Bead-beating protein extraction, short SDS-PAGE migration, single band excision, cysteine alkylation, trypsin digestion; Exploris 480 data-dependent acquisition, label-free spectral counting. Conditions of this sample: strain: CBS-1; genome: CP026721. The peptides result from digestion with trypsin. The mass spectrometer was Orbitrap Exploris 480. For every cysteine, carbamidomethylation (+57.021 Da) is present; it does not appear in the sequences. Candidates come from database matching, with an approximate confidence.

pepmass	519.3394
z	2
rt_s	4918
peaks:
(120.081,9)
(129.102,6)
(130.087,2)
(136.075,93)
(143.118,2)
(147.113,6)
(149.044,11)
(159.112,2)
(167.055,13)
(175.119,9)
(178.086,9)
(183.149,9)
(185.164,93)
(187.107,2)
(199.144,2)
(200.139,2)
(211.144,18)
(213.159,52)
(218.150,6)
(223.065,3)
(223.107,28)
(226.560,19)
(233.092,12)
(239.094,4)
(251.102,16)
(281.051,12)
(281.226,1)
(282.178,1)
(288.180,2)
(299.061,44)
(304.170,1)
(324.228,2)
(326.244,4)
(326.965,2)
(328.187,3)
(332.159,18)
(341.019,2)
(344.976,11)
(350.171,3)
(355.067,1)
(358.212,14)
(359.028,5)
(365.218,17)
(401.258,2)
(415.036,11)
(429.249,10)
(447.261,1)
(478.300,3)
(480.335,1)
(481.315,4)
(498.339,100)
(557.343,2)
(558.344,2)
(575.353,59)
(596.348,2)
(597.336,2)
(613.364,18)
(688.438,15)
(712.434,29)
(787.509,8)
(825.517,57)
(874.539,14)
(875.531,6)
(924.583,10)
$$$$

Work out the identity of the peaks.
y1 +R 175.119
y4 +PLL 498.339
y5 +D 613.364
y6 +V 712.434
y7 +I 825.517
y8 +V 924.583
b2 +IV 213.159
b3 +I 326.244
y4-NH3 481.315
a2 185.164
internal-PL-CO 183.149
internal-PL 211.144
internal-PLL 324.228
internal-IVD 328.187

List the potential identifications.
IVIVDPLLR
Certainty: 99%
Other contenders: none in contention